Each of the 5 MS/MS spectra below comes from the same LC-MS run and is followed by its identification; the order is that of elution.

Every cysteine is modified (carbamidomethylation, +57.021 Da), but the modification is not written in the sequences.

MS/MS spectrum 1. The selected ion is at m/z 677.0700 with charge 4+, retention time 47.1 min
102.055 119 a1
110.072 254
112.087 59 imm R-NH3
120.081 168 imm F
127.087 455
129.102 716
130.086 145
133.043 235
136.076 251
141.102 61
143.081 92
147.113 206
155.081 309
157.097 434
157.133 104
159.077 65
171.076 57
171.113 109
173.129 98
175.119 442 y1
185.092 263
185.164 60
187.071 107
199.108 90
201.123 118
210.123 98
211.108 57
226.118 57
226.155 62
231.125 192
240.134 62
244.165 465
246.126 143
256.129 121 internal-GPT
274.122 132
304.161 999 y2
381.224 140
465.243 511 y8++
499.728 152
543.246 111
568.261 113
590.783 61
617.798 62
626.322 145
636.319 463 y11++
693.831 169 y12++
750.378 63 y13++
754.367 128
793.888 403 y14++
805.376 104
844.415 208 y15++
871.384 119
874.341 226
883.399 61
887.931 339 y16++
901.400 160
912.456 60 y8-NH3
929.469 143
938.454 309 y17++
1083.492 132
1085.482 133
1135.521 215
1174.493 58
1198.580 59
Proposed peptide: (ac)-SDFQRGPTSTSIDNIDGTPVRDER
Conf.: 90%
Probable second peptide in the scan: SPSEARQDVDLCLVSSCEYKHPK (4+, m/z 677.07): 147.113 (y1), 185.092 (b2), 244.165 (y2), 381.224 (y3), 871.384 (b8), 1085.482 (b10), 1135.521 (y9)

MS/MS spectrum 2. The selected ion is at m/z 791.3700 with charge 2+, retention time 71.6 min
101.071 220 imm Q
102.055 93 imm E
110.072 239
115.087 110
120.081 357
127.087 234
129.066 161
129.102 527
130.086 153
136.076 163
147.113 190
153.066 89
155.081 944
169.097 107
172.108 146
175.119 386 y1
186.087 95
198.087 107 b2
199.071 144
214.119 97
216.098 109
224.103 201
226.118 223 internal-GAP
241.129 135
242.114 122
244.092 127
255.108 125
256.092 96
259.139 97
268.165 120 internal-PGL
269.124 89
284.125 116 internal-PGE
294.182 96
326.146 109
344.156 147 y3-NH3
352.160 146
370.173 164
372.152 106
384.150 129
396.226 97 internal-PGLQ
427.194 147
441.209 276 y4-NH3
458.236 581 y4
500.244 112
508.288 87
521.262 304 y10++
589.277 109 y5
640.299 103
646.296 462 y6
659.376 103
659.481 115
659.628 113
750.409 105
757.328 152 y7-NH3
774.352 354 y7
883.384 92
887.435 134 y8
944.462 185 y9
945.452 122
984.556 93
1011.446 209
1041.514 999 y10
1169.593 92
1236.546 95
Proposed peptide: (carb)-PGSQGAPGLQGMPGER
Conf.: 90%

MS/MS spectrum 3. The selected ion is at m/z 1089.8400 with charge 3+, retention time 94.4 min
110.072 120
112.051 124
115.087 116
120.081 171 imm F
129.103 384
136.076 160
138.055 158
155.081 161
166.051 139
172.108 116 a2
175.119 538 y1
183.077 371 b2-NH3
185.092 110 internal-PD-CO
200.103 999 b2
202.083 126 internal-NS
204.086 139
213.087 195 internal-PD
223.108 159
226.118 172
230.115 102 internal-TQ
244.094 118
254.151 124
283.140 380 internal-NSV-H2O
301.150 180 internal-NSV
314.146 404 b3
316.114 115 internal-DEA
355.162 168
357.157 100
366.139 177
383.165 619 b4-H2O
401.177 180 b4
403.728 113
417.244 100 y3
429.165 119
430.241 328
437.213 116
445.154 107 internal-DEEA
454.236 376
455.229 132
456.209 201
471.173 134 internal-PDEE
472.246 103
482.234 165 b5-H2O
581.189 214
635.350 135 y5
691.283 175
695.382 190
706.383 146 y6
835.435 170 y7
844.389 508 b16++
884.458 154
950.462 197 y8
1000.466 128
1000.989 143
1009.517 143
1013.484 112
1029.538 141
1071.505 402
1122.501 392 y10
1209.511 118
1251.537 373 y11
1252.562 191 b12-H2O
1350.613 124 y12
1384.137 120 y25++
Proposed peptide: AQNSVPDEEAKTTTTNTQVEGDDEAAFLER picked at isotope +1
Conf.: 90%

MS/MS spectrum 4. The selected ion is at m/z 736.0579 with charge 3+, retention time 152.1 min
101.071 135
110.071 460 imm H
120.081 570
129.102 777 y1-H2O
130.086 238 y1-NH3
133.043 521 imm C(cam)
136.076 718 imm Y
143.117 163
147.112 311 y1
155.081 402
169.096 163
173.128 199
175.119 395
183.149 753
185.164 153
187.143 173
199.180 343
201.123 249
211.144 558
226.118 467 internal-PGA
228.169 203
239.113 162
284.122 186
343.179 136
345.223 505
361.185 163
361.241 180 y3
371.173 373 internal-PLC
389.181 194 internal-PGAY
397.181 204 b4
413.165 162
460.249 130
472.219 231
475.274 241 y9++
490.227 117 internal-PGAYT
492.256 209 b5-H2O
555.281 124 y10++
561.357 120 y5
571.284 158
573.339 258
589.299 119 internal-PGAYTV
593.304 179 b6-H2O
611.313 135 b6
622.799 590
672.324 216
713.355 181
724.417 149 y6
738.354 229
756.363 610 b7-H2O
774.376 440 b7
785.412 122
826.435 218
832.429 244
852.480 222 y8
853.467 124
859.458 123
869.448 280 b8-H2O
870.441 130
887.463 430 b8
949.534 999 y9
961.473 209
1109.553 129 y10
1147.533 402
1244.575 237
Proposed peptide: GTHTITYIPLCPGAYTVTIK
Conf.: 99%

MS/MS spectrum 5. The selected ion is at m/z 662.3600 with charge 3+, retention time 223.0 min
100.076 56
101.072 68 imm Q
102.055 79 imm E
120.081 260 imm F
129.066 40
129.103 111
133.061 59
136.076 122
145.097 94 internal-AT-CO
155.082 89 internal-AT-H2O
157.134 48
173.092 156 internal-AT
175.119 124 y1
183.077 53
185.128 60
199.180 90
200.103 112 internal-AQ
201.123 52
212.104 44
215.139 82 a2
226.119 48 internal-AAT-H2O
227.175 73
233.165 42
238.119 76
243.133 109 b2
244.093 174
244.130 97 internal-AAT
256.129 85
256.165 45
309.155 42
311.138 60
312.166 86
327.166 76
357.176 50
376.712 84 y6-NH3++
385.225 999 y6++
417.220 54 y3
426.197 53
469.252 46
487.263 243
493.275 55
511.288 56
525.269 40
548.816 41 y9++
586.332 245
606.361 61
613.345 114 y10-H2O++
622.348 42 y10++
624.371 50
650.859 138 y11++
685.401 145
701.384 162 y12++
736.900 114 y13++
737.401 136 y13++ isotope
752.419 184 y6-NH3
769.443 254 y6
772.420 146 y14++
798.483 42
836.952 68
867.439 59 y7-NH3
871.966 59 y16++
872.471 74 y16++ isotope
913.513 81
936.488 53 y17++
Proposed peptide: LEAQAATGFLVDPVRNQR
Conf.: 99%

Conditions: Derived from Homo sapiens. Fragmentation method: HCD.